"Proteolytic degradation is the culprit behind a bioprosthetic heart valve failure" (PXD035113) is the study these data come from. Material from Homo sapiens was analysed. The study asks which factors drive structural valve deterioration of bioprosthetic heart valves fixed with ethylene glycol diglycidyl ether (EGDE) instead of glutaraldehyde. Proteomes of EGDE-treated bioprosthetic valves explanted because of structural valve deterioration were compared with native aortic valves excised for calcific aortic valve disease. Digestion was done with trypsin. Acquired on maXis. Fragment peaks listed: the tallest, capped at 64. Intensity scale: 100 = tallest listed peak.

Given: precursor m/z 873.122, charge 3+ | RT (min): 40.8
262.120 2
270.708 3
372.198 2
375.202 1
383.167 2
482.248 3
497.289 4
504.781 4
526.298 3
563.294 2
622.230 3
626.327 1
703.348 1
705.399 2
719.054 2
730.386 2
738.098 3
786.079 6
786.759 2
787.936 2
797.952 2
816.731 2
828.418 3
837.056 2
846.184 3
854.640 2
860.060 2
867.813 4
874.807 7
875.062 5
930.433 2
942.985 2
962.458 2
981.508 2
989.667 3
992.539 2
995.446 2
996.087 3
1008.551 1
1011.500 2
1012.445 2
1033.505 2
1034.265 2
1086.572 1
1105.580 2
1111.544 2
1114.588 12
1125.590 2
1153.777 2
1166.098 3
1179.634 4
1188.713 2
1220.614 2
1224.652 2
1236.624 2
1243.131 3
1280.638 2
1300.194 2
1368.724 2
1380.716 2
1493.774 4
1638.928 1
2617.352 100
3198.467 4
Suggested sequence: FNKPFVFLMIEQN(+0.98)TKSPLFMGK [0.75] / FNKPFVFLMIEQ(+0.98)NTKSPLFMGK [0.15]
Positional isomers that this scan does not fully resolve.
Protein: Alpha-1-antitrypsin (SERPINA1, P01009); Location: 390-411; Protein's organism: Homo sapiens
Fragment assignments (first sequence):
262.120: b2
372.198: b3-H2O
482.248: y4
497.289: b8++
504.781: y9++
626.327: y11++
942.985: y16++
992.539: y17++
1008.551: y9
1105.580: y10-H2O
1114.588: y19++
1380.716: y12
1493.774: y13